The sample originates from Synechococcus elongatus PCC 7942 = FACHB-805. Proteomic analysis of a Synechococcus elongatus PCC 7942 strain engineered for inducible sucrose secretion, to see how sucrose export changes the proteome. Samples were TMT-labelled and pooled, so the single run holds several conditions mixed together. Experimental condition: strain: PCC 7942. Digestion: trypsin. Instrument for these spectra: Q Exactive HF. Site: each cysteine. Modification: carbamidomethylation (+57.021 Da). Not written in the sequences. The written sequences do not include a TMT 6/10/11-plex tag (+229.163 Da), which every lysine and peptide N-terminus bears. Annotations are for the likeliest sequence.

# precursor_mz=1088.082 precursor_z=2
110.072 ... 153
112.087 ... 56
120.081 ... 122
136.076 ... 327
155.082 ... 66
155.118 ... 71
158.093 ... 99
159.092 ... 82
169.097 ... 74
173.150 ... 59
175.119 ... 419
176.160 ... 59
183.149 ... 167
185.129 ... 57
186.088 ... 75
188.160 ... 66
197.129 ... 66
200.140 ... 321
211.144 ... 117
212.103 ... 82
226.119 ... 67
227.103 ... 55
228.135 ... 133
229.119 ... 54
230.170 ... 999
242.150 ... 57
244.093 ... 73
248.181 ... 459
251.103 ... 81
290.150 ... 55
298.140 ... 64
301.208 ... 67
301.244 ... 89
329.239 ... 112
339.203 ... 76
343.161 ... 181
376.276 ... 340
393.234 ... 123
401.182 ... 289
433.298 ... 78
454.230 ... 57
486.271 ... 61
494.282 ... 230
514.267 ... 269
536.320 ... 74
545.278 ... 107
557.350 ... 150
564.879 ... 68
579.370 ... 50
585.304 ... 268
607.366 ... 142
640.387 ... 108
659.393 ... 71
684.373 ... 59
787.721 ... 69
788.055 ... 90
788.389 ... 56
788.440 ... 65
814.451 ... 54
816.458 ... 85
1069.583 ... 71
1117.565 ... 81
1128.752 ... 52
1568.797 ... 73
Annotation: 136.076 is immonium Y, 159.092 is immonium W, 230.170 is whole tag, 376.276 is y1+, 393.234 is b1+, 494.282 is b2+, 579.370 is a3+, 607.366 is b3+, 640.387 is y3+, 1568.797 is y12+
Peptide call: YTLPAMGGLWTDTYK
Probability correct: 0.90
Modifications: only the fixed ones
Molecular formula: C96[13C]8H157N19[15N]2O27S
Intensity explained: 29%
Bond coverage: 5 of 14
Protein: Adenylosuccinate lyase (Synpcc7942_0315, Q31RH2)
Protein's organism: Synechococcus elongatus
Observed mass: 2174.149 Da
Looks chimeric with: VLDAADQDWDLAAEVASR (2+, m/z 1087.55): 175.119 is y1+, 557.350 is b3+, 814.451 is b6+, 816.458 is y8+, 1117.565 is y10+